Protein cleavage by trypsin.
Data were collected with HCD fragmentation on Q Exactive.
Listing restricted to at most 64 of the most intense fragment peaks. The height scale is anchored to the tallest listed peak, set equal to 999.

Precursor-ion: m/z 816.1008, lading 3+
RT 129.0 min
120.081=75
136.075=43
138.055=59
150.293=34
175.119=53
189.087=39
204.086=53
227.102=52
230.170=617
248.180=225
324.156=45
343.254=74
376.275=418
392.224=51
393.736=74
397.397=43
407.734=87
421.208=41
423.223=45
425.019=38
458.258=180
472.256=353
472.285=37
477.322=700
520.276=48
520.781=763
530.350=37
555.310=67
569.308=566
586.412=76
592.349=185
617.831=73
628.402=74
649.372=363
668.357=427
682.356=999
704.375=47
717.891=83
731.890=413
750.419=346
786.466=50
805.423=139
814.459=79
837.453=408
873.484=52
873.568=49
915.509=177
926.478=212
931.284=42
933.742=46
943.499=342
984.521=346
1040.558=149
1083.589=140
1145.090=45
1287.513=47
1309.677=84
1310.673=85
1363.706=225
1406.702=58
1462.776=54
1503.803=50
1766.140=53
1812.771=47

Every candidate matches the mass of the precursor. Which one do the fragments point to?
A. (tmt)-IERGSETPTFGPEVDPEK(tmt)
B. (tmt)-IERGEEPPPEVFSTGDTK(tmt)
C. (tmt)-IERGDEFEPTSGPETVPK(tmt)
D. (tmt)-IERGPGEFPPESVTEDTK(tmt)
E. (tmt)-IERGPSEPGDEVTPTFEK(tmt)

Choice B, (tmt)-IERGEEPPPEVFSTGDTK(tmt). In terms of matched b and y ions, the counts are 3 for A, 24 for B, 3 for C, 6 for D and 3 for E.

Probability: 0.99
Assigned peaks:
b10++: 682.356
b7++: 520.781
y2+: 477.322
intact tag: 230.170
b8++: 569.308
y1+: 376.275
b11++: 731.890
y6+: 837.453
y4+: 649.372
b6++: 472.256
y5+: 750.419
y7+: 984.521
b6+: 943.499
b10+: 1363.706
b6-NH3+: 926.478
y3+: 592.349
a6+: 915.509
b7+: 1040.558
y8+: 1083.589
b12++: 805.423
b5++: 407.734
y10+ iso1: 1310.673
y10+: 1309.677
b5+: 814.459
imm(F): 120.081
b1+: 343.254
b3+: 628.402
b9++: 617.831
b11+: 1462.776
internal EP: 227.102
a5+: 786.466
internal PPPEV: 520.276
internal PPEV: 423.223
internal EPP: 324.156
internal EPPP: 421.208
internal ST: 189.087